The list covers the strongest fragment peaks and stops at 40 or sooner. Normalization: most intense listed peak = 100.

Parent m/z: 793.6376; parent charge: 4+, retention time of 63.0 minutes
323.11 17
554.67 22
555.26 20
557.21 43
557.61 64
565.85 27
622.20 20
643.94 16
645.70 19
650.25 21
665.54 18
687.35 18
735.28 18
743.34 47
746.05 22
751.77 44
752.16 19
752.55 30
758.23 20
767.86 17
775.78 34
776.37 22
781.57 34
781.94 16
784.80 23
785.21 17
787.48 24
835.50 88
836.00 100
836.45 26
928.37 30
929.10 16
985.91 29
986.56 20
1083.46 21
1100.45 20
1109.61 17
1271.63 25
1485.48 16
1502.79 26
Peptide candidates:
1. QEESRIEDITDGEPAGASSAEPPKPPPPAAK (very likely, 90%)
Precursor error: -4.9 ppm | Explained intensity: 38% | Backbone bonds with an ion: 6 of 30 | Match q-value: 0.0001 | Protein match: Nuclear migration protein nudC (AB1Y20_006413, A0AB34J353) | Observed mass: 3170.521 Da
Interpreted peaks:
ion	m/z
y13^2	643.94
y18^2	835.50
y18^3	557.61
y20^2	928.37
y26^2	1271.63
b6	743.34
b9	1100.45
b13	1502.79
b9-17	1083.46
b12^2 or y14^2	687.35
y16^2 or b13^2	751.77
y21^2 or b29^3	985.91

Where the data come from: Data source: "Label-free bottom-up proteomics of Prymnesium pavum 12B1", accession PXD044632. organism=Prymnesium parvum. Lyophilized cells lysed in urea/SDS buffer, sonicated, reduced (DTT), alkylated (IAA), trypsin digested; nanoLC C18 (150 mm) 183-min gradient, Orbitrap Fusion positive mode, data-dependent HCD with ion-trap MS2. Sample details: strain: 12B1; material: lyophilized cell pellet; extract: tryptic peptides (urea/SDS lysate). The digest was prepared with trypsin. The fragmentation method was CID, and the measurements were made on Orbitrap Fusion. Fragment m/z values are accurate only to about 0.5.